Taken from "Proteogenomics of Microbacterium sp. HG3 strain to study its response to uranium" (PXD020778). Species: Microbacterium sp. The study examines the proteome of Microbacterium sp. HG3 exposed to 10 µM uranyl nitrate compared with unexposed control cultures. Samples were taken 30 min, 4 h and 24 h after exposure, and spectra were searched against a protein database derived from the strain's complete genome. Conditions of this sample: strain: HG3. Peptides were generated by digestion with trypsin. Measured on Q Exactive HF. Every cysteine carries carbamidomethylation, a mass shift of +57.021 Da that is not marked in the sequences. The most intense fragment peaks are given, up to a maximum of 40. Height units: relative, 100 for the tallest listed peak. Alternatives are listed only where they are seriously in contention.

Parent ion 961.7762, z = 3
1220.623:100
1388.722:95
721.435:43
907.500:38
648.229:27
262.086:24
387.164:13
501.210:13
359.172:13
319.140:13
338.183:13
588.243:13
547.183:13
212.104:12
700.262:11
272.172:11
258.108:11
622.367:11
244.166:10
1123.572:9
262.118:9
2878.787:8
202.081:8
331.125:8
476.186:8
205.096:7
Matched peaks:
y(2)	338.183
y(5)	622.367
y(6)	721.435
y(8)	907.500
y(10)	1123.572
y(11)	1220.623
y(13)	1388.722
b(3)	258.108
b(4)-H2O	387.164
b(5)-H2O	501.210
b(6)-H2O	588.243
internal-NS	202.081
internal-GF	205.096
internal-TC	262.086
internal-FN	262.118
internal-GFN	319.140
internal-NSE	331.125
Candidate sequences: {"EAGFNSEITCVDGDPAPTDADVGKVYR": "90%"}
Modified residues: only the fixed ones | Precursor mass error: +1.4 ppm | Matched intensity: 79% | Cleavages seen: 8 of 26 | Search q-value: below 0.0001 | Order not fixed by the main ion series: E1-G3, F4-D14, P15-A16, T18-D19, A20-D21, G23-V25, Y26-R27